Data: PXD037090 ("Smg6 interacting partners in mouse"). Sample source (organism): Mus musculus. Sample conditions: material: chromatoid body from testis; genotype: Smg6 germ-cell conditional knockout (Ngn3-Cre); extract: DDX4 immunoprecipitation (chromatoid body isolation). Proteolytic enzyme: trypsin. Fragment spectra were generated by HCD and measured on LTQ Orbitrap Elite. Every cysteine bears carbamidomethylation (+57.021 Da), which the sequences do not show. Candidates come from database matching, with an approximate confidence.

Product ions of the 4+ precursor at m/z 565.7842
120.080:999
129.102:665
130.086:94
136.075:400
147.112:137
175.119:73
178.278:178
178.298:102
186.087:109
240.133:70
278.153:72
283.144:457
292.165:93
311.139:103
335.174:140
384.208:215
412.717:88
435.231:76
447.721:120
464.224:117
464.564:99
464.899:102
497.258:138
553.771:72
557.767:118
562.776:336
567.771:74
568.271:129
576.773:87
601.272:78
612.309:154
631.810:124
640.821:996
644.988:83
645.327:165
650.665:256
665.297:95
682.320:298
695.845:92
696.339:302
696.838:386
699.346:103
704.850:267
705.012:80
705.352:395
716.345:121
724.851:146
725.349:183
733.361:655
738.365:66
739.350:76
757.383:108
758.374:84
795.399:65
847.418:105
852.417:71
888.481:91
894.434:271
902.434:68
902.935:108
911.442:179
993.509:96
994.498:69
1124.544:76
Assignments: y1 +K 147.112, y2 +M 278.153, y3 +G 335.174, y5 +HE 601.272, y6 +R 757.383, y7 +H 894.434, y7^2+ 447.721, y8 +V 993.509, y8^2+ 497.258, y9 +M 1124.544, y9^2+ 562.776, y10^2+ +V 612.309, y11^2+ +G 640.821, y12^2+ +Q 704.850, y13^2+ +G 733.361, y16^2+ +ENL 911.442, y17^3+ +K 650.665, y18^3+ +Y 705.012, b2 +FY 311.139, b4 +KE 568.271, b5 +N 682.320, b6 +L 795.399, b7 +G 852.417, y1-18 129.102, y1-17 130.086, y9-18^2+ 553.771, y11-18^2+ 631.810, y12-18^2+ 695.845, y12-17^2+ 696.339, y13-17^2+ 724.851, y16-18^2+ 902.434, y16-17^2+ 902.935, b5-17 665.297, a2 283.144, internal-GQ 186.087, internal-YK 292.165, F immonium 120.080, Y immonium 136.075, y12-17^2+ isotope 696.838, y12^2+ isotope 705.352, y13-17^2+ isotope 725.349
Peptide: FYKENLGQGVMVHRHEGMK (99%)
Chemical formula: C99H154N30O27S2
Calculated monoisotopic mass: 2259.1041 Da
Matched intensity: 80%
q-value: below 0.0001
Source protein: Epoxide hydrolase 1 (Ephx1, Q9D379)
Protein positions: 373-391
Species: Mus musculus
Neutral mass: 2259.108 Da